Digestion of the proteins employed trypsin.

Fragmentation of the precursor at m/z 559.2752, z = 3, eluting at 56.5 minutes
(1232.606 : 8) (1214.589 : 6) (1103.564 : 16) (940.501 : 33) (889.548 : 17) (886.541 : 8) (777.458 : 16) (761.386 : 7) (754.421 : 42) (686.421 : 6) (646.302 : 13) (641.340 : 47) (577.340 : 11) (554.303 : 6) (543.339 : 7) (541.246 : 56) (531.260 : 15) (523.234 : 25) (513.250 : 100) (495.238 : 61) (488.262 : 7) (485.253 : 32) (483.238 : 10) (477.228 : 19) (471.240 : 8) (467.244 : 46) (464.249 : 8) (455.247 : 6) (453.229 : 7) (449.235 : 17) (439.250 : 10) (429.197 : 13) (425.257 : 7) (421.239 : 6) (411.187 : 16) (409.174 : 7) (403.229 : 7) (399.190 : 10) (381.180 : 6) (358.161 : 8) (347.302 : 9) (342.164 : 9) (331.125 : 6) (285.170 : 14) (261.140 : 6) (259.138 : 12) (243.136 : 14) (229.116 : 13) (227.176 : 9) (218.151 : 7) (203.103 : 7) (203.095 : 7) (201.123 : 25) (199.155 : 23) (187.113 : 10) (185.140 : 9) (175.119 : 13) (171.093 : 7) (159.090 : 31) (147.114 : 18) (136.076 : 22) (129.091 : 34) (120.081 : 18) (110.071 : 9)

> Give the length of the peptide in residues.
It contains 13 residues.

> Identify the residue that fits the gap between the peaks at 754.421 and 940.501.
Observed difference: 186.080. Matching residue: tryptophan (W). Residue mass: 186.079.

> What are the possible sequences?
TNDLEYWLSEHLR
How sure: almost certain, 99%

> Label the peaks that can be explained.
ion	m/z
imm H	110.071
imm Y	136.076
imm W	159.090
y1	175.119
b3	331.125
int DLE	358.161
y3	425.257
y10+++	449.235
y4	554.303
y5	641.340
y6	754.421
y7	940.501
y8	1103.564
y9-H2O	1214.589
y9	1232.606